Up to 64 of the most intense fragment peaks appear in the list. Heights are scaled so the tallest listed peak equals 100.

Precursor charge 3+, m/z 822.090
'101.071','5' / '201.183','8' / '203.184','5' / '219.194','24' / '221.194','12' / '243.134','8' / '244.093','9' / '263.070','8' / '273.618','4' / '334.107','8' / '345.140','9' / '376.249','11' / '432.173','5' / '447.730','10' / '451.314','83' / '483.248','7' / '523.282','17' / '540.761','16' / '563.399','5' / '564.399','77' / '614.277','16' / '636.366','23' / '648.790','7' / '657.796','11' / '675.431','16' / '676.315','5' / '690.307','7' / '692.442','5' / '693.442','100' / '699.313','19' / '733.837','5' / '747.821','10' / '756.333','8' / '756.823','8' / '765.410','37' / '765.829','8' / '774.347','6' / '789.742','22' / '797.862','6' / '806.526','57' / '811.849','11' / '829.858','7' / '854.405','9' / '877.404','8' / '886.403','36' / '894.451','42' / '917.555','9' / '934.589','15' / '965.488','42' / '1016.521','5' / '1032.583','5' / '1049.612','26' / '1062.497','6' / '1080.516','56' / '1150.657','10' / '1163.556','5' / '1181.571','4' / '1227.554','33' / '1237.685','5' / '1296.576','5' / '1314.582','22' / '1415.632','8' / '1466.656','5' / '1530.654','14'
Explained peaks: y1 451.314, y2 564.399, y3 693.442, y4 806.526, y5 934.589, y6 1049.612, y7 1150.657, y8 1237.685, b1 376.249, b2 523.282, b3 636.366, b4 765.410, b5 894.451, b6 965.488, b7 1080.516, b8 1227.554, b9 1314.582, b10 1415.632, b11 1530.654, y3-H2O 675.431, y5-NH3 917.555, y6-NH3 1032.583, b7-CH4SO 1016.521, b7-H2O 1062.497, b8-CH4SO 1163.556, b9-H2O 1296.576, b11-CH4SO 1466.656, int IE 243.134, int DQ 244.093, int DM[+15.9949] 263.070, int ADM[+15.9949] 334.107, int TDQ 345.140, int STDQ 432.173, Q immonium 101.071
Likeliest peptide: [+304.2054]-AM[+15.9949]IEEADM[+15.9949]STDQLEIK[+304.2054]
Probability correct: 0.99
Modified residues: an iTRAQ 8-plex tag on the N-terminus, oxidation on M2, oxidation on M8 and an iTRAQ 8-plex tag on K16
Theoretical neutral mass: 2463.2334 Da
Backbone bonds with an ion: 15 of 15
Precursor neutral mass: 2463.248 Da
Stretches of unproven order: none

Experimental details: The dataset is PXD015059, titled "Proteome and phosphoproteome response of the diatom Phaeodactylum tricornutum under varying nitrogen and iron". The sample under study is from Phaeodactylum tricornutum. The sample: material: cells; fraction: fraction 2. Which instrument? LTQ Orbitrap Velos.